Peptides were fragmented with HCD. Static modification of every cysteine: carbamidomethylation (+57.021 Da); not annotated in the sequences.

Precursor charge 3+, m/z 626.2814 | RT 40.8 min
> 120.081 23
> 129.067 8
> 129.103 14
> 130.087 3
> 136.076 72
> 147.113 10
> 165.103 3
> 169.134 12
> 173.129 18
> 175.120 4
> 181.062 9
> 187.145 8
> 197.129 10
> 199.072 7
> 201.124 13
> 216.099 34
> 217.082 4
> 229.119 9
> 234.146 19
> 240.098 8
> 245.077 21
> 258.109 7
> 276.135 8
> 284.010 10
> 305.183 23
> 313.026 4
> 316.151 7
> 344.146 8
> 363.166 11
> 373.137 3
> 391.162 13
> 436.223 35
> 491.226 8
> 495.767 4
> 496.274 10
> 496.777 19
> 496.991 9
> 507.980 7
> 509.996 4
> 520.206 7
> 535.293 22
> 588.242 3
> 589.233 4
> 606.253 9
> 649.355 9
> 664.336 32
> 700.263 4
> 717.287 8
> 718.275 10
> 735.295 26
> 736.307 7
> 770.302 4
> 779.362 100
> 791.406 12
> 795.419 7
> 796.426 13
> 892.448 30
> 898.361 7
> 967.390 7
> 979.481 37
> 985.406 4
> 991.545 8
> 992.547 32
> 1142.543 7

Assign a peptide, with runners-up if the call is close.
SQFQDEYSLDEVMASK
Chance of being right: 0.99

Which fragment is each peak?
* 120.081 = immonium F
* 129.103 = y1-H2O
* 130.087 = y1-NH3
* 136.076 = immonium Y
* 147.113 = y1
* 173.129 = internal-SL-CO
* 199.072 = b2-NH3
* 201.124 = internal-SL
* 216.099 = b2
* 217.082 = internal-DE-CO
* 229.119 = internal-LD
* 234.146 = y2
* 245.077 = internal-DE
* 276.135 = internal-QF
* 305.183 = y3
* 316.151 = internal-SLD
* 344.146 = internal-DEV
* 363.166 = b3
* 373.137 = internal-QDE
* 391.162 = internal-FQD
* 436.223 = y4
* 491.226 = b4
* 520.206 = internal-FQDE
* 535.293 = y5
* 588.242 = b5-H2O
* 589.233 = b5-NH3
* 606.253 = b5
* 664.336 = y6
* 717.287 = b6-H2O
* 718.275 = b6-NH3
* 735.295 = b6
* 779.362 = y7
* 892.448 = y8
* 898.361 = b7
* 967.390 = b8-H2O
* 979.481 = y9
* 1142.543 = y10